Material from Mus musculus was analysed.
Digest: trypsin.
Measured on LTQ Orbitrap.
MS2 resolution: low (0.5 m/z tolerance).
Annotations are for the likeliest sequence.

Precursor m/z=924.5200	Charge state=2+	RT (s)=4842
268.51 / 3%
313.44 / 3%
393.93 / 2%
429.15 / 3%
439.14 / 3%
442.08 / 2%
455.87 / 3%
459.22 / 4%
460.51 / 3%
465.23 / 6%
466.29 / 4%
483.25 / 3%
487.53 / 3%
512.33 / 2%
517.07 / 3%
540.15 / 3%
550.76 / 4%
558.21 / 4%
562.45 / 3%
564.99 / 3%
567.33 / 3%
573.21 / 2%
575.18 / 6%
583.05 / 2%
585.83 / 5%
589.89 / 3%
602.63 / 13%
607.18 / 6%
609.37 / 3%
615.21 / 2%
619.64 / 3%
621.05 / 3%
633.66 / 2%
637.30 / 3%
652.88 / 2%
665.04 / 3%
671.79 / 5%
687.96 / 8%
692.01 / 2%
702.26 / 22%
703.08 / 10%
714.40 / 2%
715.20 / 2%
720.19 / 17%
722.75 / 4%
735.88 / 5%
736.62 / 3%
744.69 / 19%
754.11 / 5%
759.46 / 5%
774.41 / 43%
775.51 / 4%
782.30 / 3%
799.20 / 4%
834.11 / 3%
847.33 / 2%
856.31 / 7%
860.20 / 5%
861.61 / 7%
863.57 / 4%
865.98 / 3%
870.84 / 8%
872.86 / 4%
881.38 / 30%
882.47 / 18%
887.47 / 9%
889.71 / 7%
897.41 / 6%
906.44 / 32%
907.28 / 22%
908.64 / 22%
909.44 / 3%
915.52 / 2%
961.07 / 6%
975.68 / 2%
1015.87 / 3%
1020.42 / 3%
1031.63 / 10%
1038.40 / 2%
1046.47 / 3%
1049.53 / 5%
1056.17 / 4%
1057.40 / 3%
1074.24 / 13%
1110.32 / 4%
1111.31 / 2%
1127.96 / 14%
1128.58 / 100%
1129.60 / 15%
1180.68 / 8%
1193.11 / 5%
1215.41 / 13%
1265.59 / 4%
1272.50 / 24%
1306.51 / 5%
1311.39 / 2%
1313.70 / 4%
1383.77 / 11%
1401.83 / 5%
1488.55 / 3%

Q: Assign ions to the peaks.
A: {"y5": 465.23, "y8": 774.41, "y9": 887.47, "y11": 1031.63, "y12": 1128.58, "y13": 1215.41, "y14": 1272.50, "y16 2+": 744.69, "b7": 720.19, "b11": 1074.24, "b4-H2O": 429.15, "b5-H2O": 558.21, "b6-H2O": 615.21, "b7-H2O": 702.26, "b9-H2O": 856.31, "b14 or y15-H2O": 1383.77, "b7-H2O isotope": 703.08, "y8 isotope": 775.51, "y12 isotope": 1129.60}

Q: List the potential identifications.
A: LFVSEGSPGSLPVLAAAAR[Label:13C(6)] (confidence 0.99)